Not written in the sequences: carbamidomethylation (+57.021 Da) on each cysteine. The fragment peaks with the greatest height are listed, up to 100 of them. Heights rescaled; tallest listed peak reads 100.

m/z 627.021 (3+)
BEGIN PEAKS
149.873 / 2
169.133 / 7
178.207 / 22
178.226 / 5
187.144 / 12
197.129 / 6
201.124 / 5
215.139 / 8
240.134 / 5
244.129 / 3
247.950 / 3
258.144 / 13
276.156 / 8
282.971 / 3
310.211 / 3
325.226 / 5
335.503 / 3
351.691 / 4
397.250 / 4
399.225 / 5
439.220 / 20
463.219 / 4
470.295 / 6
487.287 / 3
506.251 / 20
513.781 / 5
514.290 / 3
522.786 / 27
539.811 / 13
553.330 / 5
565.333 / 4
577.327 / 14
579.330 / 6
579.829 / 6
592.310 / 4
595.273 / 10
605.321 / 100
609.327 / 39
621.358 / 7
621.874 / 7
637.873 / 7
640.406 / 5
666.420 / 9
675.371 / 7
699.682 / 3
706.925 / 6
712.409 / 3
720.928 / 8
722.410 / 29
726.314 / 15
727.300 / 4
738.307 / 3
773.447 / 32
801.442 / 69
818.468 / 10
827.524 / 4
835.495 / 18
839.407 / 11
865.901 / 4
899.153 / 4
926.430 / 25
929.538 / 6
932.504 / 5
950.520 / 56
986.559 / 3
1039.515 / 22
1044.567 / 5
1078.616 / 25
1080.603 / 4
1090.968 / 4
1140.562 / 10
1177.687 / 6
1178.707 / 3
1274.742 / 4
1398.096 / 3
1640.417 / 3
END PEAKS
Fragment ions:
169.133 → VP-CO internal
197.129 → VP internal
244.129 → KD internal
258.144 → y2-H2O
276.156 → y2
325.226 → PVK internal
351.691 → b5^2+
399.225 → DLLG internal
439.220 → y3
463.219 → GIYE internal
470.295 → KDLL internal
506.251 → b3
513.781 → b8-H2O^2+
522.786 → b8^2+
539.811 → y9^2+
577.327 → a4
579.330 → b9^2+
579.829 → b9^2+ isotope
605.321 → b4
609.327 → y5
637.873 → y11^2+
666.420 → PVKDLL internal
712.409 → b12-NH3^2+
720.928 → b12^2+
722.410 → y6
773.447 → a6
801.442 → b6
818.468 → y7-NH3
835.495 → y7
929.538 → b7
932.504 → y8-H2O
950.520 → y8
1044.567 → b8
1078.616 → y9
1177.687 → y10
1274.742 → y11
Sequences that fit:
#1 RWYVPVKDLLGIYEK (99%)
Molecular formula: C91H139N21O22
Explained intensity: 70%
Cleavages seen: 10 of 14

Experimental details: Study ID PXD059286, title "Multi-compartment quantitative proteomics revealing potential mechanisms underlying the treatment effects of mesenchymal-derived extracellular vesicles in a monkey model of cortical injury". Organism of origin: Macaca mulatta. Recorded for this sample: material: depleted plasma; health: cortical injury of primary motor cortex; time: 14 days after injury (before second infusion). Proteolysis was carried out with trypsin. Acquisition: HCD on Orbitrap Fusion Lumos.